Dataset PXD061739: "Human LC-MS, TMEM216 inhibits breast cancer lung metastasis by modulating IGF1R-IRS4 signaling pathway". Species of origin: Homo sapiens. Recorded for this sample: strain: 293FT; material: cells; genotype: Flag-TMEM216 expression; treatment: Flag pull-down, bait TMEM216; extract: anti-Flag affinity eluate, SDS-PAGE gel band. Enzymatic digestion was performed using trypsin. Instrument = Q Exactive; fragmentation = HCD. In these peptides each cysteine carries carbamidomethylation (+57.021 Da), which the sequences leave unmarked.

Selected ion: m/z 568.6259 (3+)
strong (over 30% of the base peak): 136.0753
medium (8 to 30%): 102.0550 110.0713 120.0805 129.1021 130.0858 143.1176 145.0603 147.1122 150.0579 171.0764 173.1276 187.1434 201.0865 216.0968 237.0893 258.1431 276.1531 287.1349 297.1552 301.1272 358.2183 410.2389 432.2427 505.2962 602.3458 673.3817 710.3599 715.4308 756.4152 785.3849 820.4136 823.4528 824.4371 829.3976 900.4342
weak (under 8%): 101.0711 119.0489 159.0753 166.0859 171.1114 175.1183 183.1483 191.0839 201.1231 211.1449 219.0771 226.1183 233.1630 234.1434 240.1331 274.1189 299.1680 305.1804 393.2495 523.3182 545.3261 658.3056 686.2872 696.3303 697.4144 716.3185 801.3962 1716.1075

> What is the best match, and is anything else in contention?
#1 SGAAQGLAEVM(+15.99)AGLGVEK, probability 99%

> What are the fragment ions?
147.1122 [y1], 276.1531 [y2], 432.2427 [y4], 545.3261 [y5], 602.3458 [y6], 673.3817 [y7], 820.4136 [y8], 145.0603 [b2], 216.0968 [b3], 287.1349 [b4], 785.3849 [b9], 129.1021 [y1-H2O], 130.0858 [y1-NH3], 258.1431 [y2-H2O], 756.4152 [y8-CH4SO], 299.1680 [int QGL], 101.0711 [imm(Q)], 102.0550 [imm(E)]
Probable co-eluting peptide: YHPQALIYPLTVASK (3+), giving 234.1434 [y2], 301.1272 [b2], 305.1804 [y3], 505.2962 [y5], 710.3599 [b6], 715.4308 [y7]